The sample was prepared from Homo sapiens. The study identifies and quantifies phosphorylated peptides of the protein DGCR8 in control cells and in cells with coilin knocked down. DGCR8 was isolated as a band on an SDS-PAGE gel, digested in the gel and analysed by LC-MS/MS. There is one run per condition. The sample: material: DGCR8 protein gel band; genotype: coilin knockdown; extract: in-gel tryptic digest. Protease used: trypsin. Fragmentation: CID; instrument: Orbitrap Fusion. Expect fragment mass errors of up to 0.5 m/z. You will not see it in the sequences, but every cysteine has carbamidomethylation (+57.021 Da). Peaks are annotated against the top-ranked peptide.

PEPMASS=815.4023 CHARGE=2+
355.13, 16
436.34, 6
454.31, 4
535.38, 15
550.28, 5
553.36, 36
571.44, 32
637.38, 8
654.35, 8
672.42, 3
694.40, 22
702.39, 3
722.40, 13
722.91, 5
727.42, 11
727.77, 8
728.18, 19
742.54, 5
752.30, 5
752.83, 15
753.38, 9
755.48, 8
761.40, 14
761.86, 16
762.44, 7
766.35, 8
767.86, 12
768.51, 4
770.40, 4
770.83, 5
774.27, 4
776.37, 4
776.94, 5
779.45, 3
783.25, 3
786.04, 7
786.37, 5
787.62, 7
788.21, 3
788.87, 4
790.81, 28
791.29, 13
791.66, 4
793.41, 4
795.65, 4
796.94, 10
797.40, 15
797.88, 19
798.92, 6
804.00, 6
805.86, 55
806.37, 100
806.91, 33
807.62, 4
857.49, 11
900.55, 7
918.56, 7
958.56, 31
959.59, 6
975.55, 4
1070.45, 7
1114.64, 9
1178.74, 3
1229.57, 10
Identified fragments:
550.28  y6+
637.38  y7+
694.40  y8+
857.49  y9+
958.56  y10+
1114.64  y12+
1229.57  y13+
722.40  y15++
672.42  b7+
654.35  b7-H2O+
755.48  b8-H2O+
918.56  b9-H2O+
975.55  b10-H2O+
806.37  precursor-H2O++
959.59  y10+ M+1
Suggested sequence: SVTIDGVTYGSGTASSK
Match confidence: 99%
PTMs: none
Molecular formula: C68H112N18O28
Monoisotopic mass: 1628.7893 Da
Precursor error: +0.4 ppm
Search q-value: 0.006
Source protein: Microprocessor complex subunit DGCR8 (DGCR8, Q8WYQ5)
Position in protein: 545-561
Measured neutral mass: 1628.790 Da
Order taken from the database: S1-V2, T3-I4, G6-V7, G12-K17